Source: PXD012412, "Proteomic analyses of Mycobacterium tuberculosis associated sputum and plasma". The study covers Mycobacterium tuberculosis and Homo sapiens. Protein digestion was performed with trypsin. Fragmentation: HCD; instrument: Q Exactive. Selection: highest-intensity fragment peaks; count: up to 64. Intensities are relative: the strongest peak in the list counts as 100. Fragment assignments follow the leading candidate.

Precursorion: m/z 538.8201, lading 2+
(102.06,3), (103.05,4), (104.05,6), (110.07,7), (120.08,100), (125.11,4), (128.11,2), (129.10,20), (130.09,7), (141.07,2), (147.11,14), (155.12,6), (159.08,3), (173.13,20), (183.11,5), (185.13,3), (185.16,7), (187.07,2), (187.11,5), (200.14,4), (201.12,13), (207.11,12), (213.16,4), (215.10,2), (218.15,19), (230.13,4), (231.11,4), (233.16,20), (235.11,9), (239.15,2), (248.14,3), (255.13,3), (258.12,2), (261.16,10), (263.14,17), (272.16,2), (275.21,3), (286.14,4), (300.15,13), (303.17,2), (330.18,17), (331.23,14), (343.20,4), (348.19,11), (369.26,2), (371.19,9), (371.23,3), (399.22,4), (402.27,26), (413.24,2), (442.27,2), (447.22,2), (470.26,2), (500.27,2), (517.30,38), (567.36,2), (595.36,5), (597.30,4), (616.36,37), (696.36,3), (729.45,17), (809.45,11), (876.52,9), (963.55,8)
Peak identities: 147.11 is y1, 218.15 is y2, 331.23 is y3, 402.27 is y4, 517.30 is y5, 616.36 is y6, 729.45 is y7, 876.52 is y8, 963.55 is y9, 201.12 is b2, 348.19 is b3, 129.10 is y1-H2O, 130.09 is y1-NH3, 200.14 is y2-H2O, 500.27 is y5-NH3, 183.11 is b2-H2O, 330.18 is b3-H2O, 173.13 is a2, 159.08 is int(N[Deamidated]A-CO), 185.13 is int(AL), 185.16 is int(LV-CO), 187.07 is int(N[Deamidated]A), 187.11 is int(VN[Deamidated]-CO), 207.11 is int(SF-CO), 213.16 is int(LV), 215.10 is int(VN[Deamidated]), 233.16 is int(FL-CO), 235.11 is int(SF), 261.16 is int(FL), 286.14 is int(VN[Deamidated]A), 300.15 is int(N[Deamidated]AL), 371.19 is int(N[Deamidated]ALA), 399.22 is int(LVN[Deamidated]A), 120.08 is immonium F
Possible sequences:
* LSFLVN[Deamidated]ALAK - secure, 99%
Mods: deamidation on N6
Formula: C51H85N11O14
Intensity explained: 81%
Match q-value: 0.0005
Taxon: Homo sapiens
Residues the ladder does not order: none